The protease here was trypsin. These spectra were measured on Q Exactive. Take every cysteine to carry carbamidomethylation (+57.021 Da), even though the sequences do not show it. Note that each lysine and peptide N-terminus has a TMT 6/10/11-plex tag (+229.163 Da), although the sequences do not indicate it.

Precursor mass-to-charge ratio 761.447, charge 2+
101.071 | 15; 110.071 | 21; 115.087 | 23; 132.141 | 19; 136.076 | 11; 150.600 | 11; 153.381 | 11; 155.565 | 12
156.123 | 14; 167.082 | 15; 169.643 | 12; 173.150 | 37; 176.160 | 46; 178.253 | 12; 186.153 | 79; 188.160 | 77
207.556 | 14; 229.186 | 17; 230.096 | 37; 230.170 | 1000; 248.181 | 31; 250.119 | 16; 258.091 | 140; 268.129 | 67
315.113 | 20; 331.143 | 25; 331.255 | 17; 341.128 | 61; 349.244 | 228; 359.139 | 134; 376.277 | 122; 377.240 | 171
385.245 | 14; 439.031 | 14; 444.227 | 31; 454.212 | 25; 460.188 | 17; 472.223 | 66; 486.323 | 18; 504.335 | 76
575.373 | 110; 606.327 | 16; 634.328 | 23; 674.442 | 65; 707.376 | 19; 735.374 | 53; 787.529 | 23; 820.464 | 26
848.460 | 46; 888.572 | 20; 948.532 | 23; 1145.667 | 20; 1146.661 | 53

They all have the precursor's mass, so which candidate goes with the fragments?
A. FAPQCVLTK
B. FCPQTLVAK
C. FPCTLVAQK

C, namely FPCTLVAQK.

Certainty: 0.99
Peak assignments:
230.170	tag ion
349.244	a1
377.240	b1
359.139	internal PCT
376.277	y1
575.373	y3
504.335	y2
472.223	internal PCTL
674.442	y4
341.128	internal PCT-H2O
735.374	b4
848.460	b5
820.464	a5
634.328	b3
787.529	y5
888.572	y6
1145.667	y8
707.376	a4
486.323	y2-H2O
606.327	a3
101.071	Q immonium
385.245	internal TLVA